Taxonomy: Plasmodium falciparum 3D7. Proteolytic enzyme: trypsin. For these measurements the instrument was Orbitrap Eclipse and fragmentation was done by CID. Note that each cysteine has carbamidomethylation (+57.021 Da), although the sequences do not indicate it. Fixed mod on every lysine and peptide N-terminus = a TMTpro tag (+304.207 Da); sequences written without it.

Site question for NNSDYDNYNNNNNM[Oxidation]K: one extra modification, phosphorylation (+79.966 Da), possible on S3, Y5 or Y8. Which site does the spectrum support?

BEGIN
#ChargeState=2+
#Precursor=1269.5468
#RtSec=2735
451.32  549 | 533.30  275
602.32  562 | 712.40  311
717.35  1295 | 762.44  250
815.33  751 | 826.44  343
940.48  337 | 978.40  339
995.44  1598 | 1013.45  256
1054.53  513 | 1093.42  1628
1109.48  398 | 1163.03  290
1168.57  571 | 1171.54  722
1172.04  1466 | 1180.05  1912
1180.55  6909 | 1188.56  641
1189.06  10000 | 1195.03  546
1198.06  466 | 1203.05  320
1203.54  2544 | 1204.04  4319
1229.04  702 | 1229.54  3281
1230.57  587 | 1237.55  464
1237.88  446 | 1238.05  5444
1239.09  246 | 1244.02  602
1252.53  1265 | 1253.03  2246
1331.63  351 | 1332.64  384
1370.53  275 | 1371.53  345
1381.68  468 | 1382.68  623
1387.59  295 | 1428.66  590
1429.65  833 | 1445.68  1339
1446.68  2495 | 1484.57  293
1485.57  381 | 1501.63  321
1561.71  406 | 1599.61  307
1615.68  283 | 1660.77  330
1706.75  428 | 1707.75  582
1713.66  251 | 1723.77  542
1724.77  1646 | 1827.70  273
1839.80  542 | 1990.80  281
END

NNS[Phospho]DYDNYNNNNNM[Oxidation]K, modified at S3. S3, not Y5, is consistent with b4 at 815.33 and y11 at 1723.77. Compatible with b4 at 815.33, b6 at 1093.42 and y9 at 1445.68: S3. Not compatible: Y8.

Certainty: confident, 99%
Fragment assignments:
451.32 → y1 +K
712.40 → y3 +NM[Oxidation]
826.44 → y4 +N
940.48 → y5 +N
1054.53 → y6 +N
1168.57 → y7 +N
1331.63 → y8 +Y
1445.68 → y9 +N
1723.77 → y11 +YD
533.30 → b2 +NN
815.33 → b4 +S[Phospho]D
1093.42 → b6 +YD
1370.53 → b8 +NY
1484.57 → b9 +N
762.44 → y4-64
1381.68 → y9-64
1428.66 → y9-17
1706.75 → y11-17
602.32 → b3-98
717.35 → b4-98
995.44 → b6-98
1109.48 → b7-98
1237.55 → precursor-64(2+)
1332.64 → y8 isotope
1371.53 → b8 isotope
1382.68 → y9-64 isotope
1429.65 → y9-17 isotope
1485.57 → b9 isotope
1707.75 → y11-17 isotope